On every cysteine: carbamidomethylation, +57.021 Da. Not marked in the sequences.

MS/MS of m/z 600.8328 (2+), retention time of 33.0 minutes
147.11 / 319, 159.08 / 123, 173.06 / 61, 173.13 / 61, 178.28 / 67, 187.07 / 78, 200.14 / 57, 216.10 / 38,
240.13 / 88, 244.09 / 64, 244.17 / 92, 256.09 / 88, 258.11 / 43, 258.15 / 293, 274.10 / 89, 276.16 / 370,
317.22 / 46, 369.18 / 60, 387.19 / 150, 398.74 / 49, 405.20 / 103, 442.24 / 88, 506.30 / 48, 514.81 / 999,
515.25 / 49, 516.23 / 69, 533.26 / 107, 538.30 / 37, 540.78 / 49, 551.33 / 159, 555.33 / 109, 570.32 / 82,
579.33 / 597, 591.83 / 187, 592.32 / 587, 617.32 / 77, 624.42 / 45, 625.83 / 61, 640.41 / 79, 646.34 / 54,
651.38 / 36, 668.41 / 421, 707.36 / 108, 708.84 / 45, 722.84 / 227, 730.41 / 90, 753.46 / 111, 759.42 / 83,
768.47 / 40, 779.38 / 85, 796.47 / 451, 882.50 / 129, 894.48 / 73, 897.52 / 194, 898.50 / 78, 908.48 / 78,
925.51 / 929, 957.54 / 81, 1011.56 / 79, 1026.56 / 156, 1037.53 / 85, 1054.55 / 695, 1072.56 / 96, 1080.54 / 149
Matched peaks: 147.11 y1 +K, 276.16 y2 +E, 405.20 y3 +E, 533.26 y4 +Q, 646.34 y5 +I, 759.42 y6 +L, 514.81 y8++ +IR, 173.06 b1 +[+43.0058]-E, 442.24 b3 +IR, 555.33 b4 +L, 668.41 b5 +I, 796.47 b6 +Q, 398.74 b6++, 925.51 b7 +E, 1054.55 b8 +E, 387.19 y3-H2O, 515.25 y4-H2O, 516.23 y4-NH3, 897.52 y7-H2O, 898.50 y7-NH3, 506.30 y8-NH3++, 538.30 b4-NH3, 651.38 b5-NH3, 908.48 b7-NH3, 1037.53 b8-NH3, 258.15 a2, 640.41 a5, 768.47 a6, 1026.56 a8, 591.83 precursor-H2O++, 592.32 precursor-NH3++, 258.11 internal-QE
Call: [+43.0058]-EIRLIQEEK
Confidence: 0.90
Lower-ranked matches: n/a
Modified residues: carbamylation on the N-terminus | Explained intensity: 68% | Backbone bonds with an ion: 7 of 8 | Residues the ladder does not order: I2-R3

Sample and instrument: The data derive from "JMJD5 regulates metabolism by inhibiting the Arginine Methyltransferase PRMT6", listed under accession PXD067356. Species listed for the study: Homo sapiens and Mus musculus. The sample: genotype: JMJD5 catalytically dead mutant. Cleavage enzyme: trypsin. The instrument in this experiment was Orbitrap Fusion Lumos; ions were fragmented by HCD.